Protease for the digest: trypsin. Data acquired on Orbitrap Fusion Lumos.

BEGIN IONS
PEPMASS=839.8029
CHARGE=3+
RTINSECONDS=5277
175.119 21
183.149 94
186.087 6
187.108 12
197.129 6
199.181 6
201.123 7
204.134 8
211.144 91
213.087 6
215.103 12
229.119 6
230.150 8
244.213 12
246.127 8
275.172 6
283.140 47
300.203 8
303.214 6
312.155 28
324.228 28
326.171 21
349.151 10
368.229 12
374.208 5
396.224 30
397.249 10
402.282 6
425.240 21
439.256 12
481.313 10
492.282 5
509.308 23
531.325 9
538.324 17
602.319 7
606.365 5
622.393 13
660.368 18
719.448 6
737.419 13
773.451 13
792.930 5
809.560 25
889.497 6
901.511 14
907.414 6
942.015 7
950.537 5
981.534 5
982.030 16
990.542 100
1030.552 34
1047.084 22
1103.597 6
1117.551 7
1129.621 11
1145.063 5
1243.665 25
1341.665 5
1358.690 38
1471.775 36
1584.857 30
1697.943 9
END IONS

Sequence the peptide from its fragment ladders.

The neutral mass is 2516.387 Da for the 3+ precursor at m/z 839.8029.

y series, C-terminal residue first, counted from water plus a proton (19.018):
y1 175.119: +156.101 = R
y2 303.214: +128.095 = K
y3 402.282: +99.068 = V
y4 531.325: +129.043 = E
y5 660.368: +129.043 = E
y6 773.451: +113.083 = L/I
y7 901.511: +128.060 = Q
y8 1030.552: +129.041 = E
y9 1129.621: +99.069 = V
y10 1243.665: +114.044 = N
y11 1358.690: +115.025 = D
y12 1471.775: +113.085 = L/I
y13 1584.857: +113.082 = L/I
y14 1697.943: +113.086 = L/I
Mass difference, last y ion to MH+: 819.45 = residues not identified by this step

Start at 1.007 (a proton) and follow the b series from the N-terminus:
b2 215.103: +214.096 = a gap consistent with D + V
b3 312.155: +97.052 = P
b4 425.240: +113.085 = L/I
b5 538.324: +113.084 = L/I

Between the cleavages of b 538.324 and y 1697.943, by the precursor mass: 282.13 = residues not identified by this step

Putting the steps together: <214.096>PLL<282.13>LLLDNVEQLEEVKR. This is not a full sequence. L = Leu or Ile.

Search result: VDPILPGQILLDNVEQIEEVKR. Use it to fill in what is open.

VD accounts for the 214.096 gap (calc. 214.095).
PGQ accounts for the 282.13 gap (calc. 282.133).
Its calculated mass is 2516.385 Da, and the precursor gives 2516.387.

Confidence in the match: 0.99
Fragment matches:
| m/z | ion |
|---|---|
| 175.119 | y1 |
| 183.149 | internal PI-CO |
| 186.087 | internal GQ |
| 187.108 | a2 |
| 201.123 | internal LD-CO |
| 211.144 | internal PI |
| 213.087 | internal DP |
| 215.103 | b2 |
| 229.119 | internal LD |
| 283.140 | internal PGQ |
| 303.214 | y2 |
| 312.155 | b3 |
| 324.228 | internal PIL |
| 326.171 | internal DPI |
| 396.224 | internal LPGQ |
| 402.282 | y3 |
| 425.240 | b4 |
| 439.256 | internal DPIL |
| 509.308 | internal PGQIL |
| 531.325 | y4 |
| 538.324 | b5 |
| 606.365 | internal PILPGQ |
| 622.393 | internal PGQILL |
| 660.368 | y5 |
| 773.451 | y6 |
| 792.930 | y13^2 |
| 901.511 | y7 |
| 942.015 | y16^2 |
| 981.534 | y17-H2O^2 |
| 982.030 | y17-NH3^2 |
| 990.542 | y17^2 |
| 1030.552 | y8 |
| 1047.084 | y18^2 |
| 1129.621 | y9 |
| 1243.665 | y10 |
| 1341.665 | y11-NH3 |
| 1358.690 | y11 |
| 1471.775 | y12 |
| 1584.857 | y13 |
| 1697.943 | y14 |